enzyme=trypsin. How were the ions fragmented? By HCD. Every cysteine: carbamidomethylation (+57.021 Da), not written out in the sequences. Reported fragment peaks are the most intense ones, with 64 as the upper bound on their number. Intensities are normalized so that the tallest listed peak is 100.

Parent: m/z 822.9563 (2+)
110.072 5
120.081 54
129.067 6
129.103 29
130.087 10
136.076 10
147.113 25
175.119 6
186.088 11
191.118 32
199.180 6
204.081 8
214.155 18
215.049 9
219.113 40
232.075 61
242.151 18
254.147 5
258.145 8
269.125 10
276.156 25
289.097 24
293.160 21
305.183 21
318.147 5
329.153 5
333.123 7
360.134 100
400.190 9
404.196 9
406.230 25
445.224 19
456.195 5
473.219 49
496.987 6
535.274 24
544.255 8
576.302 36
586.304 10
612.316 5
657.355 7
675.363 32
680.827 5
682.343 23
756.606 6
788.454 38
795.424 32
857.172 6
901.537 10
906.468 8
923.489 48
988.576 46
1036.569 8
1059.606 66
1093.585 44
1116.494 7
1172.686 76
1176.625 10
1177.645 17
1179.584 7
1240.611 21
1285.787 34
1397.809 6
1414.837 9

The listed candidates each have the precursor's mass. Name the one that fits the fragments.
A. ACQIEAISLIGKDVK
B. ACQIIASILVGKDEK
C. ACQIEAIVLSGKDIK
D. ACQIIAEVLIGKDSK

B (ACQIIASILVGKDEK).

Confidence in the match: confident, 99%
Identified fragments: 147.113: y_1 | 276.156: y_2 | 576.302: y_5 | 675.363: y_6 | 788.454: y_7 | 901.537: y_8 | 988.576: y_9 | 1059.606: y_10 | 1172.686: y_11 | 1285.787: y_12 | 232.075: b_2 | 360.134: b_3 | 473.219: b_4 | 586.304: b_5 | 129.103: y_1-H2O | 130.087: y_1-NH3 | 258.145: y_2-H2O | 657.355: y_6-H2O | 456.195: b_4-NH3 | 204.081: a_2 | 445.224: a_4 | 214.155: int(QI-CO) | 242.151: int(QI) | 289.097: int(CQ)